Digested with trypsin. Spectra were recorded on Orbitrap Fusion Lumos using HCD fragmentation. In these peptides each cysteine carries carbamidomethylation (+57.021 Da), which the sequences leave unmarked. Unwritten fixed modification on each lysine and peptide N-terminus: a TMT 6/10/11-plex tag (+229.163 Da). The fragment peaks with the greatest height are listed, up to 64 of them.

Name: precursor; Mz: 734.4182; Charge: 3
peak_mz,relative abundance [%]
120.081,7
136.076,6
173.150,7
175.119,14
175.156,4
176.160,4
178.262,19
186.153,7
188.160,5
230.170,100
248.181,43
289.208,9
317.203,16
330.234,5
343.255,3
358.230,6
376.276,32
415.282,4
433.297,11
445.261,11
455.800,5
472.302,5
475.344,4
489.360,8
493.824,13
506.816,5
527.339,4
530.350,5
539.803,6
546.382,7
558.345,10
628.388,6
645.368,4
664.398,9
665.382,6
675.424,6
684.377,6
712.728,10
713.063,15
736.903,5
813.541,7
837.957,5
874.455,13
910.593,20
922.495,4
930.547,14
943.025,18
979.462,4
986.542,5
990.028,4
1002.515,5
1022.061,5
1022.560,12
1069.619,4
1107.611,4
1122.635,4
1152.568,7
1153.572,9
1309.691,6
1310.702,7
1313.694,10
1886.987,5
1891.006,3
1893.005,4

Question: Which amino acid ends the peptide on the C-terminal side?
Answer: Lysine [K].

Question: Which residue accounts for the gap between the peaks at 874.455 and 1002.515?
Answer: The two peaks differ by 128.060; this matches glutamine (Q), residue mass 128.059.

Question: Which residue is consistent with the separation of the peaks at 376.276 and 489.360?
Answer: Peak-to-peak difference 113.084; matches leucine or isoleucine (L/I), residue mass 113.084.

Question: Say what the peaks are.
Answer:
- 376.276: y(1)
- 489.360: y(2)
- 930.547: y(6)
- 664.398: y(9)++
- 837.957: y(12)++
- 943.025: y(14)++
- 317.203: b(1)
- 527.339: b(3)
- 628.388: b(4)
- 874.455: b(6)
- 1002.515: b(7)
- 1069.619: y(7)-NH3
- 289.208: a(1)
- 230.170: whole tag

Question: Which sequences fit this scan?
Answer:
1. SPLTMDQIRPNTELK (0.99)